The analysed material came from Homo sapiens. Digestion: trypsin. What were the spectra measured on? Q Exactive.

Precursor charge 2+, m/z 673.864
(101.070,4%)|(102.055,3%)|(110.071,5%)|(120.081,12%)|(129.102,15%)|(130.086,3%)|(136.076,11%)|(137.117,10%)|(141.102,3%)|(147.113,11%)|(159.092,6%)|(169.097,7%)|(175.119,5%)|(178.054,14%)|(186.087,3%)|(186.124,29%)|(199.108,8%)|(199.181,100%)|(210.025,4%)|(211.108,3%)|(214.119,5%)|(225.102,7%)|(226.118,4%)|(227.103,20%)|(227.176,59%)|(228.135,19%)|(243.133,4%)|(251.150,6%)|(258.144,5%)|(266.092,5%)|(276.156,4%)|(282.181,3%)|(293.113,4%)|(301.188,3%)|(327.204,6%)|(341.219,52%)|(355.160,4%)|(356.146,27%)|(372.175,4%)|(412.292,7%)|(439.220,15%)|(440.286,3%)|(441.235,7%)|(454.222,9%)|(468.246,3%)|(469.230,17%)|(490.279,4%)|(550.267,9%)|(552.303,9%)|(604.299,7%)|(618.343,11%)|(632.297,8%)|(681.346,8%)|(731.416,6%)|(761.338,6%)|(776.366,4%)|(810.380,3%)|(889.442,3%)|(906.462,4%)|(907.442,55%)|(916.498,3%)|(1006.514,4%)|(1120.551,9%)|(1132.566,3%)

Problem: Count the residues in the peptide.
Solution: Number of residues: 11.

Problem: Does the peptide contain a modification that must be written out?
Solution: Yes; deamidation on Q6.

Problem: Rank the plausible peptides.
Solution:
#1 ILNVPQ[+0.9840]ELYEK (confidence 0.99)

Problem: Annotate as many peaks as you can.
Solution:
a2: 199.181
b2: 227.176
y7: 907.442
b3: 341.219
int(NV-CO): 186.124
int(PQ[+0.9840]E): 356.146
int(PQ[+0.9840]): 227.103
int(LN): 228.135
int(PQ[+0.9840]EL): 469.230
y3: 439.220
y1-H2O: 129.102
imm. Y: 136.076
y1: 147.113
y9: 1120.551
y7++: 454.222
y4: 552.303
y5: 681.346
int(PQ[+0.9840]-CO): 199.108
int(PQ[+0.9840]ELY): 632.297
a4: 412.292
int(PQ[+0.9840]ELYE): 761.338
int(LNV): 327.204
int(NV): 214.119
y2-H2O: 258.144
int(EL): 243.133
int(Q[+0.9840]EL): 372.175
int(YE): 293.113
y2: 276.156
y8: 1006.514
y1-NH3: 130.086
imm. E: 102.055
b4: 440.286

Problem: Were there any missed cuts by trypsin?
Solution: None.

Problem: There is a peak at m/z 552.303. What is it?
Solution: m/z 552.303 is labelled y4, which refers to the last 4 residues (LYEK), charge 1+.